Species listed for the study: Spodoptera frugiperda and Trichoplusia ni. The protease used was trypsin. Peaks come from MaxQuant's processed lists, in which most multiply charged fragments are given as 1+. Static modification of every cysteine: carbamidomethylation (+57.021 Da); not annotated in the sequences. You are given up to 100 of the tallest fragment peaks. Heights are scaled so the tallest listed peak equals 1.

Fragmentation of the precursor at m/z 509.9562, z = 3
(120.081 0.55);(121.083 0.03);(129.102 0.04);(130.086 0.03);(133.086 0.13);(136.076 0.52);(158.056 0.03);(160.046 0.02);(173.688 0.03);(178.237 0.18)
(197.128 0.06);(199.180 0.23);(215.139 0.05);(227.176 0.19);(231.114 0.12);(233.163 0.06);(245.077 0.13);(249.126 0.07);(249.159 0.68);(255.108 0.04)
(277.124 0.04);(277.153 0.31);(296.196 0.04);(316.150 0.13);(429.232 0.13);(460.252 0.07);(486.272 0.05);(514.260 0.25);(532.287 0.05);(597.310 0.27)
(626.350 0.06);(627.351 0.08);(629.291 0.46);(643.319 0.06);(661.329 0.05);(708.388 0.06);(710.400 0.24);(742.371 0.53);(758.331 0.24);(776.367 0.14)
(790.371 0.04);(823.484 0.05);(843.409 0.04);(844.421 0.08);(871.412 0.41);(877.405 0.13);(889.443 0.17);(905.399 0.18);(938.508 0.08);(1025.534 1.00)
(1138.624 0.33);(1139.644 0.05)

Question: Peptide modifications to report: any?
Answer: The answer is no.

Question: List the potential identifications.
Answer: LYLLSDILHNAGAK 0.99

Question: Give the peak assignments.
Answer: 460.252 [y5], 597.310 [y6], 710.400 [y7], 823.484 [y8], 938.508 [y9], 1025.534 [y10], 1138.624 [y11], 626.350 [y12^2+], 277.153 [b2], 627.351 [b11^2+], 129.102 [y1-18], 130.086 [y1-17], 249.159 [a2], 199.180 [internal LL-28], 227.176 [internal LL], 316.150 [internal LSD], 429.232 [internal LLSD], 136.076 [Y immonium]